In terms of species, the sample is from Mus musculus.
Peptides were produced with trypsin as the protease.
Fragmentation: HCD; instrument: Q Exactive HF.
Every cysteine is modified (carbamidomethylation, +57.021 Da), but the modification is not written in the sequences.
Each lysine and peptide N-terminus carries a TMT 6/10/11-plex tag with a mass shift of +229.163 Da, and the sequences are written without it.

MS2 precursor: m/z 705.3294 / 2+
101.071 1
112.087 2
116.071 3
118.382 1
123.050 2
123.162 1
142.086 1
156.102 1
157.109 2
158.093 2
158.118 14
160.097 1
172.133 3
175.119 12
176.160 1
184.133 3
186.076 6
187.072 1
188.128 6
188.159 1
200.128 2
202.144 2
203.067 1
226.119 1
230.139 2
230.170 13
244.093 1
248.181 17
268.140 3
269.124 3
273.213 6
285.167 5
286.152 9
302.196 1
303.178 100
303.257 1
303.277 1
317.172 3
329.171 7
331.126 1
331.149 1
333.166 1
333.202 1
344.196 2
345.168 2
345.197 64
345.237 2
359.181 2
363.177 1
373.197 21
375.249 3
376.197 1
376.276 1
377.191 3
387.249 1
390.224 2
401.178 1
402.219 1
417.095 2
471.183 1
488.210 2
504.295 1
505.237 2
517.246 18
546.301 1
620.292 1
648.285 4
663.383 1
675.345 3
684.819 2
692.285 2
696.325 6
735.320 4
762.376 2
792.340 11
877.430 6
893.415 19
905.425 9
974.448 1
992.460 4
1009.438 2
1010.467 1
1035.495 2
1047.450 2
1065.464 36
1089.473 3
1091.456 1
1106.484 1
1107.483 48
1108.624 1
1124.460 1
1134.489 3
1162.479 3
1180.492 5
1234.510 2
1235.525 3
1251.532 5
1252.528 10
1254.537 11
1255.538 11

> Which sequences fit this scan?
N[Deamidated]GN[Deamidated]MSGISDQR (firm)

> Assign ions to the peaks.
  101.071 Imm-Q
  112.087 Imm-R-NH3
  157.109 y1-H2O
  158.093 y1-NH3
  175.119 y1
  203.067 SD internal
  230.170 whole tag
  244.093 DQ internal
  285.167 y2-H2O
  286.152 y2-NH3
  303.178 y2
  329.171 y6-H2O(2+)
  331.126 SDQ internal
  345.197 b1
  401.178 y3-NH3
  402.219 b2
  488.210 y4-NH3
  505.237 y4
  517.246 b3
  620.292 a4
  648.285 b4
  675.345 y6
  696.325 precursor-H2O(2+)
  735.320 b5
  762.376 y7
  792.340 b6
  877.430 a7
  893.415 y8
  905.425 b7
  974.448 b8-H2O
  992.460 b8
  1047.450 y10-H2O
  1065.464 y10
  1089.473 b9-H2O
  1107.483 b9

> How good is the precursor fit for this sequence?
The calculated m/z equals 705.3301; accordingly, the error equals -0.9 ppm.

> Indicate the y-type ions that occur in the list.
y1, y2, y4, y6, y7, y8 and y10.

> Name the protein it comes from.
Heparin cofactor 2 (Serpind1, P49182), residues 400 to 410.